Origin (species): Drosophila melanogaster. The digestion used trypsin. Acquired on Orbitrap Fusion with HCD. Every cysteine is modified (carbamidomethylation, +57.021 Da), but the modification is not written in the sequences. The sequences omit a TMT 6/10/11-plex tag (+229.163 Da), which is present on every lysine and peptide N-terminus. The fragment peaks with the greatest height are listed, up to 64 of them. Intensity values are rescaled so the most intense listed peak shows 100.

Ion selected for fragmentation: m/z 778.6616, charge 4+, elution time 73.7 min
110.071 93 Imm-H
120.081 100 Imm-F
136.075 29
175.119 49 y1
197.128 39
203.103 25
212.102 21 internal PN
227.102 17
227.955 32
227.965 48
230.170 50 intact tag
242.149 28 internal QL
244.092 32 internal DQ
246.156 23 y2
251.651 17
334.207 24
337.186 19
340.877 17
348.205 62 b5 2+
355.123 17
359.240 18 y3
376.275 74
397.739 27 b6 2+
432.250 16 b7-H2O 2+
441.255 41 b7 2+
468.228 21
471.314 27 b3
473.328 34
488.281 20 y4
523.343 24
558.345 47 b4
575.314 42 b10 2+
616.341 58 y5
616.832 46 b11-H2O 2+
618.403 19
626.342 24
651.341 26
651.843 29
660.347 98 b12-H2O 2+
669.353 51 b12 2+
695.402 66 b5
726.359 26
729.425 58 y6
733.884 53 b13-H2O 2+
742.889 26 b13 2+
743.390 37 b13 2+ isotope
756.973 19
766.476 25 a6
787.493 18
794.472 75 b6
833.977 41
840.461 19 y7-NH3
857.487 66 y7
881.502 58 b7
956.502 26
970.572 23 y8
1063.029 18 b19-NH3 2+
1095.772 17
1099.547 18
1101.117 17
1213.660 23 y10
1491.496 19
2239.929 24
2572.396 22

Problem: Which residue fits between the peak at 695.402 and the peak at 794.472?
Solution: Gap 99.070: valine (V), residue mass 99.068.

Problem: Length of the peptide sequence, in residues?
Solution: 27 amino acid residues.

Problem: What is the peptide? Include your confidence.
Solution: AAVSHVSPNGTSFALTEDQLQLQELAR
Certainty: 99%

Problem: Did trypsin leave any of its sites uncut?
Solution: No, none.

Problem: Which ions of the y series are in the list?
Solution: y1, y2, y3, y4, y5, y6, y7, y8 and y10.

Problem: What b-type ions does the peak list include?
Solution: b3, b4, b5, b6, b7, b10, b12 and b13.